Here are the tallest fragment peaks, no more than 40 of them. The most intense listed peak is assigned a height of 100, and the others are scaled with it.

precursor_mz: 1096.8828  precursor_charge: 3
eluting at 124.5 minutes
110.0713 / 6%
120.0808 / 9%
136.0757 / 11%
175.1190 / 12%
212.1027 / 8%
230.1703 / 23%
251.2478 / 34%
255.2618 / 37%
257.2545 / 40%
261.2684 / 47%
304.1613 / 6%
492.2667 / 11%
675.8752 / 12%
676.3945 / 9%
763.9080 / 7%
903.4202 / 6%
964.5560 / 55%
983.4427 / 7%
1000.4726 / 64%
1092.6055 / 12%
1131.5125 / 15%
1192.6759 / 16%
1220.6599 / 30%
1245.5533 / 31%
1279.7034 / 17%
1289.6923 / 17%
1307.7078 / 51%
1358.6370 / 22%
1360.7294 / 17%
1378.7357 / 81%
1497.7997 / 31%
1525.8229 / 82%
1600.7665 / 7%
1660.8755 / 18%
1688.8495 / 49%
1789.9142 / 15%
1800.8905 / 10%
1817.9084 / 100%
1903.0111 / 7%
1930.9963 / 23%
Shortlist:
1) (tmt)-FN(deam)K(tmt)DQQSAFYEILNMPNLNEEQ(deam)R | probable
Molecular formula: C139[13C]8H224N34[15N]2O47S | Monoisotopic mass: 3287.6174 Da | Cleavages seen: 16 of 22 | From protein: Immunoglobulin G-binding protein A (spa, P38507) | Position in protein: 100-122 | Stretches of unproven order: F1-N2, K3-D4, N17-E21
Fragment assignments: Imm-F = 120.0808, Imm-Y = 136.0757, y1 = 175.1190, int. PN = 212.1027, whole tag = 230.1703, y2 = 304.1613, b2 = 492.2667, y7 = 903.4202, b4 = 964.5560, y8-NH3 = 983.4427, y8 = 1000.4726, b5 = 1092.6055, y9 = 1131.5125, a6 = 1192.6759, b6 = 1220.6599, y10 = 1245.5533, a7 = 1279.7034, b7-H2O = 1289.6923, b7 = 1307.7078, y11 = 1358.6370, b8-H2O = 1360.7294, b8 = 1378.7357, b9 = 1525.8229, y13 = 1600.7665, a10 = 1660.8755, b10 = 1688.8495, a11 = 1789.9142, b11-NH3 = 1800.8905, b11 = 1817.9084, a12 = 1903.0111, b12 = 1930.9963

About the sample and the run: Origin (species): Mus musculus. The study asks how the Mediator kinases CDK8 and CDK19 control intestinal secretory cell differentiation. Mouse small intestinal organoids lacking both kinases were compared with wild-type organoids by phospho-proteomics, and Mediator and SWI/SNF interactors were identified by immunoprecipitation (MED1, MED12, ARID1A, IgG controls). The one deposited run is a TMT-multiplexed mix of conditions. Experimental condition: material: small intestinal organoids. Digestion enzyme: trypsin. MS used: Orbitrap Exploris 480.